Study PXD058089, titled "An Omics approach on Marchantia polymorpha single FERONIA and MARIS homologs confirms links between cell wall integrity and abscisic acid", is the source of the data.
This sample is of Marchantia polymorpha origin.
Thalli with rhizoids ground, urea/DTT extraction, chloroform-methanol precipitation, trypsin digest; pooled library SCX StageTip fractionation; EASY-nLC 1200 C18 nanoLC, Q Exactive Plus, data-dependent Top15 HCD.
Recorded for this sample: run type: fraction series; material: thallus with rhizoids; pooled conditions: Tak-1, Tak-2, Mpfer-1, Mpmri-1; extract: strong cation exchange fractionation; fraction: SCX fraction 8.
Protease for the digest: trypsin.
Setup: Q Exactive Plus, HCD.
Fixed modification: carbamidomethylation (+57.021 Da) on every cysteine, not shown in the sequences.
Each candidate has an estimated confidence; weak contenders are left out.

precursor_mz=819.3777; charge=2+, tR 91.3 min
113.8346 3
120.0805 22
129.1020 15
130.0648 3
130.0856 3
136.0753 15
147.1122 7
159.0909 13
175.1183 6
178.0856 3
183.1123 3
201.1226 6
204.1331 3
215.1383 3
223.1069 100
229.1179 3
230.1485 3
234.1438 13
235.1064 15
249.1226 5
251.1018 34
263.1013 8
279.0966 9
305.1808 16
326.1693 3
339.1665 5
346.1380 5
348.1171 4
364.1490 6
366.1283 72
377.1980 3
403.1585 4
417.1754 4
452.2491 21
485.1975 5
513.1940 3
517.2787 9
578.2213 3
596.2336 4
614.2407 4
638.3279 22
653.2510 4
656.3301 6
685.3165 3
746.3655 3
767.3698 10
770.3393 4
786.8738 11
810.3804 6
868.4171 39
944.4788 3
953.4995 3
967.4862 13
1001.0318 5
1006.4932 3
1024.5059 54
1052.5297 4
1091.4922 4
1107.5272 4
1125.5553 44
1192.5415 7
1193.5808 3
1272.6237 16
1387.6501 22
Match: SYDFTGVTEWFASK (confidence 0.99)
Modified residues: none | Formula: C77H104N16O24 | Calculated monoisotopic mass: 1636.7409 Da | Mass error: -0.1 ppm | Intensity explained: 84% | Backbone bonds with an ion: 12 of 13 | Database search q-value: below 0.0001 | Order not shown by the fragments: S1-Y2
Fragment assignments: 120.0805 (imm. F); 129.1020 (y1-18); 130.0856 (y1-17); 136.0753 (imm. Y); 147.1122 (y1); 159.0909 (imm. W); 183.1123 (int. VT-18); 201.1226 (int. VT); 223.1069 (a2); 234.1438 (y2); 235.1064 (int. DF-28); 249.1226 (int. FT); 251.1018 (b2); 263.1013 (int. DF); 279.0966 (int. YD); 305.1808 (y3); 346.1380 (int. DFT-18); 348.1171 (b3-18); 364.1490 (int. DFT); 366.1283 (b3); 417.1754 (int. TEW); 452.2491 (y4); 513.1940 (b4); 596.2336 (b5-18); 614.2407 (b5); 638.3279 (y5); 653.2510 (b6-18); 685.3165 (y12-18^2+); 767.3698 (y6); 770.3393 (b7); 868.4171 (y7); 967.4862 (y8); 1006.4932 (y9-18); 1024.5059 (y9); 1125.5553 (y10); 1272.6237 (y11); 1387.6501 (y12)